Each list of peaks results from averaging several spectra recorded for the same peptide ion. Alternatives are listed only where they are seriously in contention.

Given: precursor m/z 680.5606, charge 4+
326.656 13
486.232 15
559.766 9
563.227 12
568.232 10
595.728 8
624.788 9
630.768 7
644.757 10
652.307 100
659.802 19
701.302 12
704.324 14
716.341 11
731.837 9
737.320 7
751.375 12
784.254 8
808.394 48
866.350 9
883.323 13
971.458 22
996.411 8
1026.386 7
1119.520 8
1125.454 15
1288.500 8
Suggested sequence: VC[+57.0215]DGNHEALEYLAEFYGVPHNER
Probability correct: 0.90
Could also be: -
PTMs: carbamidomethylation on C2
Formula: C119H171N33O39S
Bond coverage: 10 of 22
Residues the ladder does not order: V1-A8, A13-E14, P19-R23
Fragment assignments:
326.66 → y5++
486.23 → y8++
559.77 → y9++
563.23 → b10++
644.76 → b11++
652.31 → y5+
659.80 → y11++
701.30 → b12++
716.34 → y12++
751.38 → y6+
808.39 → y7+
866.35 → b15-NH3++
883.32 → b8+
971.46 → y8+
996.41 → b9+
1125.45 → b10+
1288.50 → b11+

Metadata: Sample: Zea mays. Fragmentation = CID.